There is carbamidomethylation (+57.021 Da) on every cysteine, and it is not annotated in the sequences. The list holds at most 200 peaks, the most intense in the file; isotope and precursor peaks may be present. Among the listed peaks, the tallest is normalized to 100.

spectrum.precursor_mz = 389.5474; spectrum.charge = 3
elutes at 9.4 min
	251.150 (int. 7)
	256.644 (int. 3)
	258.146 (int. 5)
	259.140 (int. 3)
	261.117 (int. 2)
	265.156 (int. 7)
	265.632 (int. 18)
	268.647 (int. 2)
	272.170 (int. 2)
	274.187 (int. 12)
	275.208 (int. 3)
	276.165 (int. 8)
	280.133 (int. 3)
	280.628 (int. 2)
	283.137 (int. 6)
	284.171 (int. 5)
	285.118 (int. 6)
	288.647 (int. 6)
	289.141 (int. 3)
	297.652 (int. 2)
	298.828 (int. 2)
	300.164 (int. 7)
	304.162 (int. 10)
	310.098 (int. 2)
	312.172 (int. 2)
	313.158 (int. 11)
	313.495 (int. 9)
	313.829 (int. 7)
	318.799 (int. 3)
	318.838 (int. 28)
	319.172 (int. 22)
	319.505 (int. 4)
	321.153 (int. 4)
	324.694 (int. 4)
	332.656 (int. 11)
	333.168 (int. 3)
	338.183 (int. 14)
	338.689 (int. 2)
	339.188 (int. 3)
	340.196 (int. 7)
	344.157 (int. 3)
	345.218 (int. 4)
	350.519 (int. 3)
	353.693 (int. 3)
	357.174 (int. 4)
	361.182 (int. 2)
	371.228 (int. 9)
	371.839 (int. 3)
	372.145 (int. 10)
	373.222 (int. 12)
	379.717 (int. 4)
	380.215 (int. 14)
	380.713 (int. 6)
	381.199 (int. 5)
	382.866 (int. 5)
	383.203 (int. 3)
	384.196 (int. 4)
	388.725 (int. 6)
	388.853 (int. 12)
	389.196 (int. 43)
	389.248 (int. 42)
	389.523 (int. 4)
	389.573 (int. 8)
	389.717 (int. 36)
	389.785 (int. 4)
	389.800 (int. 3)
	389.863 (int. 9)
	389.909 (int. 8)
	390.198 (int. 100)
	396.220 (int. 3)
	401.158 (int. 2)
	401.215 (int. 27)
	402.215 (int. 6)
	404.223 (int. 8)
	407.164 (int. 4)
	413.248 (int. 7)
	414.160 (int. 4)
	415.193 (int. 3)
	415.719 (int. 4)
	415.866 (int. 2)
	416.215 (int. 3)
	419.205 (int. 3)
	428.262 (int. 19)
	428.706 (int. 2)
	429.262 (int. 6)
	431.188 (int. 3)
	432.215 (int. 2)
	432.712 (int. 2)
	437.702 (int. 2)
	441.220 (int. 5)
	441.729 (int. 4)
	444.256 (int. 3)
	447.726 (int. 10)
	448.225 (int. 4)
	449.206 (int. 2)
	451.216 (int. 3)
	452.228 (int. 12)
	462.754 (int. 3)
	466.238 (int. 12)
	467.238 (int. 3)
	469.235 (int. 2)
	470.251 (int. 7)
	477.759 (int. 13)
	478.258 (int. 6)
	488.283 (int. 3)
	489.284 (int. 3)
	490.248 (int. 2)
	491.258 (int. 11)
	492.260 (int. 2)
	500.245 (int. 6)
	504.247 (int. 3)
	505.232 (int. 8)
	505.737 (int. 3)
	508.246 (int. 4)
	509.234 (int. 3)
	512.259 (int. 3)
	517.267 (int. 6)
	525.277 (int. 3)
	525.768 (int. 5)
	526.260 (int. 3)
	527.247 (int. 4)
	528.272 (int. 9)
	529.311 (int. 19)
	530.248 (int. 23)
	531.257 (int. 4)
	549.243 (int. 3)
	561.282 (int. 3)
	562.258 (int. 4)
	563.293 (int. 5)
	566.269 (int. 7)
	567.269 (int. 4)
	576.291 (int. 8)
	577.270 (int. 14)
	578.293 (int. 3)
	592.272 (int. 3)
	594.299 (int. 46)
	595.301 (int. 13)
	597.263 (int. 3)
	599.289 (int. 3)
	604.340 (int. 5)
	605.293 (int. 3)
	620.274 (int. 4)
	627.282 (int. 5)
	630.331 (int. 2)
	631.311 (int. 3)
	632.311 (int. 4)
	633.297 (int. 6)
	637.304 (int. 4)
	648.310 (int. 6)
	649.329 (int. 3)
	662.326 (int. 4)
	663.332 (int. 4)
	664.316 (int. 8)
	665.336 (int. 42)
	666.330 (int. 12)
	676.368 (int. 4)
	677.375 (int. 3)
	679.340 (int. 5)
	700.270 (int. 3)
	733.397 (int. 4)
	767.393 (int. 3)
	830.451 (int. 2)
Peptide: AKHPELSQTR (0.75); or another sequence or form (0.25)
Neutral mass: 1165.620 Da
Assignments: y2-NH3+ = 259.140, y2+ = 276.165, b6++ = 338.689, y3+ = 404.223, y7++ = 415.719, y4+ = 491.258, y4+ isotope = 492.260, b5+ = 563.293, y5+ = 604.340, b6+ = 676.368, b6+ isotope = 677.375

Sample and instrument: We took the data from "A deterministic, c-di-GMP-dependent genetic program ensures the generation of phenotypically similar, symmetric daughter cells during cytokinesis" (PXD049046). Sample origin: Myxococcus xanthus. Recorded for this sample: material: cells; treatment: biotin 100 µM and cephalexin 35 µg/ml; time: 4 h; medium: 1% CTT liquid medium; extract: streptavidin enrichment of biotinylated proteins, on-bead tryptic digest. Digestion was done with trypsin. Recorded with HCD fragmentation (instrument: Orbitrap Exploris 480).